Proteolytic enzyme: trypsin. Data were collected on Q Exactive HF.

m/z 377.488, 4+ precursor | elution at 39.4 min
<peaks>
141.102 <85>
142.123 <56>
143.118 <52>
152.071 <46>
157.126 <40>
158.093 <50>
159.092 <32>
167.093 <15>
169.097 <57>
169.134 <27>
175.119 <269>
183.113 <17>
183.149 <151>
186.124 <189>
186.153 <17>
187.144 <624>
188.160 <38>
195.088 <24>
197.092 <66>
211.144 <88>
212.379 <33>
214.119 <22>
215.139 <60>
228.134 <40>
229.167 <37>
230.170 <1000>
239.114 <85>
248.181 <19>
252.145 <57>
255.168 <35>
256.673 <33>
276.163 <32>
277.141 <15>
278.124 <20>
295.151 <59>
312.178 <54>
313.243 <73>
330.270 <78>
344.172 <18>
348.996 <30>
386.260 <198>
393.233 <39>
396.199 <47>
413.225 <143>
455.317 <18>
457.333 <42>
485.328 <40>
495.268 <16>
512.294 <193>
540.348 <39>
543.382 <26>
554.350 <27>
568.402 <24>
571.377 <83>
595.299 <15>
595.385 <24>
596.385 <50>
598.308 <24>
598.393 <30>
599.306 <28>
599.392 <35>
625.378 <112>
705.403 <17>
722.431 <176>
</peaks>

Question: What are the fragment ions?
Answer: {"y1": 175.119, "y2": 312.178, "y3": 413.225, "y4": 512.294, "y5": 625.378, "y6": 722.431, "y7(2+)": 540.348, "b2": 215.139, "y1-17": 158.093, "y2-17": 295.151, "y3-17": 396.199, "y4-17": 495.268, "y6-17": 705.403, "a2": 187.144, "internal K(tmt)PL": 568.402, "internal NVK(tmt)": 571.377, "intact tag": 230.170}

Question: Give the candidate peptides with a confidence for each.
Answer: TLNVK(tmt)PLVTHR
Est. probability: 99%
Close rivals: none close

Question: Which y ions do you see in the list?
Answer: y1, y2, y3, y4, y5, y6 and y7.

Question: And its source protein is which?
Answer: Sorbitol dehydrogenase (Sord, Q64442), residues 315 to 325.

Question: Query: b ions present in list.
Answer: b2.